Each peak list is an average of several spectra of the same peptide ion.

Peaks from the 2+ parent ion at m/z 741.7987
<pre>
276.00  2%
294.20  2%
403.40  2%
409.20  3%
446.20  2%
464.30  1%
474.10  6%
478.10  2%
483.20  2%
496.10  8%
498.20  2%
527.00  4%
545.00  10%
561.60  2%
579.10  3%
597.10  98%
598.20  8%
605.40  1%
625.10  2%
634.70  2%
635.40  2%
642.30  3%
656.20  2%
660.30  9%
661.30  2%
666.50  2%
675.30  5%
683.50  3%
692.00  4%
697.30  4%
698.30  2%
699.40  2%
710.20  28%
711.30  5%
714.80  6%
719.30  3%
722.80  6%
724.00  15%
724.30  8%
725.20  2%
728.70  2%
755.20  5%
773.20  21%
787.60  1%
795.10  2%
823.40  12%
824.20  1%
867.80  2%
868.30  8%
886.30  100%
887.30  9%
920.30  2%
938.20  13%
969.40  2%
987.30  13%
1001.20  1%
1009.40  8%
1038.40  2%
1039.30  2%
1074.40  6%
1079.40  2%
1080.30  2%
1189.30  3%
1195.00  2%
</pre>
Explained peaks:
294.20 y2
409.20 y3
496.10 y4
597.10 y5
710.20 y6
823.40 y7
938.20 y8
1009.40 y9
1080.30 y10
474.10 b5
545.00 b6
660.30 b7
773.20 b8
886.30 b9
987.30 b10
1074.40 b11
1189.30 b12
478.10 y4-H2O
579.10 y5-H2O
920.30 y8-H2O
527.00 b6-H2O
642.30 b7-H2O
755.20 b8-H2O
868.30 b9-H2O
969.40 b10-H2O
598.20 y5 isotope
661.30 b7 isotope
711.30 y6 isotope
887.30 b9 isotope
Possible sequences:
1) TDADAADLITSDC[Carbamidomethyl]D	99%
PTMs: carbamidomethylation on C13
Formula: C57H91N15O29S
Calculated mass: 1481.5828 Da
Share of listed intensity explained: 80%
Bonds covered: 9 of 13
Source protein: Isocitrate lyase (aceA, P0A9G6)
Protein positions: 233-246
Species: Escherichia coli

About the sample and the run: The sample analysed here came from Escherichia coli. Fragmented by CID. Fragment tolerance: 0.5 m/z.